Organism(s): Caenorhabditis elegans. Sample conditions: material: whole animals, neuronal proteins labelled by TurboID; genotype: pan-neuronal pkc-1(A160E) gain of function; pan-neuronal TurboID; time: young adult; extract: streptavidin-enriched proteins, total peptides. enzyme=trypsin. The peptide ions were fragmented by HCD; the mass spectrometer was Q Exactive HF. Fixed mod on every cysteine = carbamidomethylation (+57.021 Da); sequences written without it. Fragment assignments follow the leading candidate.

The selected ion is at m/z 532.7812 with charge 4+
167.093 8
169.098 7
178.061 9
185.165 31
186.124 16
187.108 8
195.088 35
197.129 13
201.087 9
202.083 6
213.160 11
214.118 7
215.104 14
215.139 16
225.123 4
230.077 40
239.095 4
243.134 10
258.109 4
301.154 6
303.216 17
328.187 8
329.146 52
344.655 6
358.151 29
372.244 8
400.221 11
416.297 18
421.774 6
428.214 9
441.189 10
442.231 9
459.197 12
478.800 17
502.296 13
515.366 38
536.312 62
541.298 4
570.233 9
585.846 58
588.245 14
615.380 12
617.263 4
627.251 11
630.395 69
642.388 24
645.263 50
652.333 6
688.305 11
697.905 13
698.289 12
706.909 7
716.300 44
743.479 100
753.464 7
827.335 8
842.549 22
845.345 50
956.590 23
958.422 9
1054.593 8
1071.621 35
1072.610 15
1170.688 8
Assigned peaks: y2 at 303.216, y3 at 416.297, y4 at 515.366, y5 at 630.395, y6 at 743.479, y6²⁺ at 372.244, y7 at 842.549, y7²⁺ at 421.774, y8 at 956.590, y8²⁺ at 478.800, y9 at 1071.621, y9²⁺ at 536.312, y10 at 1170.688, y10²⁺ at 585.846, y11²⁺ at 642.388, y12²⁺ at 706.909, b2 at 195.088, b3 at 358.151, b4 at 459.197, b5 at 588.245, b6 at 645.263, b7 at 716.300, b8 at 845.345, b9 at 958.422, y9-NH3 at 1054.593, y12-H2O²⁺ at 697.905, b4-H2O at 441.189, b5-H2O at 570.233, b6-H2O at 627.251, b7-H2O at 698.289, b8-H2O at 827.335, a2 at 167.093, a7 at 688.305, LV-CO internal at 185.165, NV-CO internal at 186.124, VD-CO internal at 187.108, AE internal at 201.087, DN-CO internal at 202.083, LV internal at 213.160, NV internal at 214.118, VD internal at 215.104, EL-CO internal at 215.139, EL-H2O internal at 225.123, DN internal at 230.077, EL internal at 243.134, EGA internal at 258.109, LVD internal at 328.187, VDN internal at 329.146, VDNV internal at 428.214, LVDN internal at 442.231
Putative IDs:
* GHYTEGAELVDNVLDVIRK [secure]
Modified residues: none | Formula: C93H150N26O31 | Theoretical neutral mass: 2127.0960 Da | Error: -0.2 ppm | Bonds covered: 16 of 18